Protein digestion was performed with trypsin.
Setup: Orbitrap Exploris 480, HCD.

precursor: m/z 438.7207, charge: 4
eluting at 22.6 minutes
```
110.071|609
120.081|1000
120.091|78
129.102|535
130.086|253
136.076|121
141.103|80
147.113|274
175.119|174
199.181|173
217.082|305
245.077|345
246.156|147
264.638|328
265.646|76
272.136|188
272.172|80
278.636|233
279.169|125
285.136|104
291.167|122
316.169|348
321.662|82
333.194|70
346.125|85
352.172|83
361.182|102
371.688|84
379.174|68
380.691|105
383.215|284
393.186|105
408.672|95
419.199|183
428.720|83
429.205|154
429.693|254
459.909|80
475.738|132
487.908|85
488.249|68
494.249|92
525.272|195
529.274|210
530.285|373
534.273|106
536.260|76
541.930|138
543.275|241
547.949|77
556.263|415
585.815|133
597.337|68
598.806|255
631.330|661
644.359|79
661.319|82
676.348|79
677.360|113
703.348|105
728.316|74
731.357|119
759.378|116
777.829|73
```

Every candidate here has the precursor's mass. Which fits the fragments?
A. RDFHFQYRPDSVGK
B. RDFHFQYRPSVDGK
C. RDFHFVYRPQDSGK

Answer: C
Matching b and y ions: 9 for A, 9 for B and 13 for C.

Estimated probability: 0.99
Fragment assignments: 120.081 imm F; 110.071 imm H; 129.102 y(1)-18; 556.263 b(4); 147.113 y(1); 598.806 y(10)^2; 130.086 y(1)-17; 278.636 b(4)^2; 525.272 y(9)^2; 272.136 b(2); 419.199 b(3); 475.738 y(8)^2; 291.167 y(3); 136.076 imm Y; 731.357 b(11)^2; 393.186 b(6)-17^2; 494.249 y(12)^3; 487.908 b(11)^3; 352.172 b(5)^2